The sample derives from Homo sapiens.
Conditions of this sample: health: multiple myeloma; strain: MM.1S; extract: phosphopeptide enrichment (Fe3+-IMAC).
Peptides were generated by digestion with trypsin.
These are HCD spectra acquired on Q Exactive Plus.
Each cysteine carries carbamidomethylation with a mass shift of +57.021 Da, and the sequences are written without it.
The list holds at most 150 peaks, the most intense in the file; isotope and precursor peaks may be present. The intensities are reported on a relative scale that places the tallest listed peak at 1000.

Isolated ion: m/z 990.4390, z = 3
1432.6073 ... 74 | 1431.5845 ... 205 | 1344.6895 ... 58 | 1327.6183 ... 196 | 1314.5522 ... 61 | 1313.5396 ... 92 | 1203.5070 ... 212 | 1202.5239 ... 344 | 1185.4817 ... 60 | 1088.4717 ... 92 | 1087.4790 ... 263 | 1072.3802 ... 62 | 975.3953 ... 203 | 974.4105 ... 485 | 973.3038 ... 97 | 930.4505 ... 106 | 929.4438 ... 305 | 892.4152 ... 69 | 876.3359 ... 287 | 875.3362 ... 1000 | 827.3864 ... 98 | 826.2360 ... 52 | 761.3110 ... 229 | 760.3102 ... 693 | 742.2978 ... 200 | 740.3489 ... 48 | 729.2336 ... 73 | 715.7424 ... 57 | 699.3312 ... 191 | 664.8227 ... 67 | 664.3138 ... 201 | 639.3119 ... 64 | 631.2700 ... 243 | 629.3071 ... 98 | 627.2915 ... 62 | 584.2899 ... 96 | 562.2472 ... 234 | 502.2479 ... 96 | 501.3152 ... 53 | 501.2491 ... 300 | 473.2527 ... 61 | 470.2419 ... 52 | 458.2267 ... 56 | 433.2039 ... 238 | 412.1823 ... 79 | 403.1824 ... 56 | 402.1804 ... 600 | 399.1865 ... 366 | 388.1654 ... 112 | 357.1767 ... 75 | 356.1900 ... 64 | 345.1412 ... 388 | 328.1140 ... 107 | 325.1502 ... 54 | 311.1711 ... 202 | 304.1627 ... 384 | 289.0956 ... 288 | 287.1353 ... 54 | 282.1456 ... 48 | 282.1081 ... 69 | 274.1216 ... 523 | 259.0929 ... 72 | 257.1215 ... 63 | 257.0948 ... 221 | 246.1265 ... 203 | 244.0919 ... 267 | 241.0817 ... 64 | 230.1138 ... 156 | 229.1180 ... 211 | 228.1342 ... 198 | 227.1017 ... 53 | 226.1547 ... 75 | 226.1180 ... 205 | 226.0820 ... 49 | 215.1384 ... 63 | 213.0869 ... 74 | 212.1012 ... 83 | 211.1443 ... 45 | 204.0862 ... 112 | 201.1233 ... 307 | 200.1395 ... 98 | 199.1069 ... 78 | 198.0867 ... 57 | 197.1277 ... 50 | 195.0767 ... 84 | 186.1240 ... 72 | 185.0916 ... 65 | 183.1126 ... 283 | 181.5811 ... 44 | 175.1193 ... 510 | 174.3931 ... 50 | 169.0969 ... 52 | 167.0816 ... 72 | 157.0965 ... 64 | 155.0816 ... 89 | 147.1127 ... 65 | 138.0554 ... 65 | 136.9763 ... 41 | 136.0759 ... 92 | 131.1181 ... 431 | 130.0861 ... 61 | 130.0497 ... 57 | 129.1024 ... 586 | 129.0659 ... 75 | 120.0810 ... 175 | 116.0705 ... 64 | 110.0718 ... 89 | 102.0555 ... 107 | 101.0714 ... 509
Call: ICQVQGKDPSVDITQDLVDES(+79.97)EEER
Confidence: 0.99
Chemical formula: C118H194N33O52PS
Calculated monoisotopic mass: 2968.3009 Da
Precursor error: -1.9 ppm
Explained intensity: 66%
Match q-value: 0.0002
Protein match: Serine/threonine-protein phosphatase 4 regulatory subunit 3A (PPP4R3A, Q6IN85)
Explained peaks:
* 101.07 = imm Q
* 102.06 = imm E
* 157.10 = internal-PS-CO
* 167.08 = internal-PS-H2O
* 175.12 = y1
* 185.09 = internal-PS
* 186.12 = internal-GK
* 197.13 = internal-IT-H2O
* 200.14 = internal-QV-CO
* 201.12 = internal-DI-CO
* 212.10 = internal-TQ-H2O
* 213.09 = internal-DP
* 215.14 = internal-IT
* 228.13 = internal-QV
* 229.12 = internal-DI
* 230.11 = internal-TQ
* 241.08 = internal-EE-H2O
* 244.09 = internal-QD
* 246.13 = a2
* 259.09 = internal-EE
* 274.12 = b2
* 287.14 = y2-NH3
* 289.10 = internal-CQ
* 304.16 = y2
* 345.14 = internal-TQD
* 356.19 = internal-QVQ
* 357.18 = internal-QDL
* 388.17 = internal-CQV
* 399.19 = internal-DPSV
* 402.18 = b3
* 403.18 = b3 isotope
* 433.20 = y3
* 458.23 = internal-DITQ
* 473.25 = a4
* 501.25 = b4
* 502.25 = b4 isotope
* 562.25 = y4
* 629.31 = b5
* 631.27 = y5-H3PO4
* 664.31 = b12^2+
* 729.23 = y5
* 760.31 = y6-H3PO4
* 761.31 = y6-H3PO4 isotope
* 875.34 = y7-H3PO4
* 876.34 = y7-H3PO4 isotope
* 929.44 = b8
* 930.45 = b8 isotope
* 973.30 = y7
* 974.41 = y8-H3PO4
* 1072.38 = y8
* 1087.48 = y9-H3PO4
* 1185.48 = y9
* 1202.52 = y10-H3PO4
* 1327.62 = b12